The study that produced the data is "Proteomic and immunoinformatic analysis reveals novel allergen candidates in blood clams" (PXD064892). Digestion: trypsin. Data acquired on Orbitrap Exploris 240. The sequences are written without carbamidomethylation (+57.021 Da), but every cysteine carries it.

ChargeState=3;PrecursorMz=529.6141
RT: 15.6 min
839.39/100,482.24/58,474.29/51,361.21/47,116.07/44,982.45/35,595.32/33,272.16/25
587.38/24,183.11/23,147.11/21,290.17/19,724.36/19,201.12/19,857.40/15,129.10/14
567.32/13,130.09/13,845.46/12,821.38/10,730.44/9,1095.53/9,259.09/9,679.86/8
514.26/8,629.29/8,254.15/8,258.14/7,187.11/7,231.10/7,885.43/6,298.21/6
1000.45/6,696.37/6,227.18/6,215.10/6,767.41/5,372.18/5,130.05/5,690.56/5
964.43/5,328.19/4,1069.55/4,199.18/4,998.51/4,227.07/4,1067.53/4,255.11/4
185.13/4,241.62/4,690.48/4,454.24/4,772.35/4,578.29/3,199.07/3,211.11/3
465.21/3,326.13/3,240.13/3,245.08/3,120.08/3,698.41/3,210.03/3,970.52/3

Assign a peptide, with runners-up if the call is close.
EVDRLEDE(me)LLAE(me)K
Conf.: 90%
Other contenders: none found

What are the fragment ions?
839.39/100 b7-H2O+,482.24/58 b4-H2O+,474.29/51 y4+,361.21/47 y3+,116.07/44 ?,982.45/35 b8-H2O+,595.32/33 b5-H2O+,272.16/25 y2-H2O+
587.38/24 y5+,183.11/23 ?,147.11/21 y1+,290.17/19 y2+,724.36/19 b6-H2O+,201.12/19 a2+,857.40/15 b7+,129.10/14 y1-H2O+
567.32/13 ?,130.09/13 y1-NH3+,845.46/12 y7+,821.38/10 ?,730.44/9 y6+,1095.53/9 b9-H2O+,259.09/9 int. DE(me),679.86/8 y11++
514.26/8 int. DRLE,629.29/8 ?,254.15/8 ?,258.14/7 ?,187.11/7 int. VD-CO,231.10/7 int. DE(me)-CO,885.43/6 ?,298.21/6 int. LLA
1000.45/6 b8+,696.37/6 ?,227.18/6 int. LL,215.10/6 int. VD,767.41/5 ?,372.18/5 int. DE(me)L,130.05/5 ?,690.56/5 ?
964.43/5 ?,328.19/4 int. LAE(me),1069.55/4 ?,199.18/4 int. LL-CO,998.51/4 ?,227.07/4 int. ED-H2O,1067.53/4 ?,255.11/4 ?
185.13/4 int. LA,241.62/4 b4-H2O++,690.48/4 ?,454.24/4 ?,772.35/4 ?,578.29/3 ?,199.07/3 ?,211.11/3 b2-H2O+
465.21/3 ?,326.13/3 b3-H2O+,240.13/3 ?,245.08/3 int. ED,120.08/3 ?,698.41/3 ?,210.03/3 ?,970.52/3 ?

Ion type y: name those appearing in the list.
y1, y2, y3, y4, y5, y6, y7 and y11.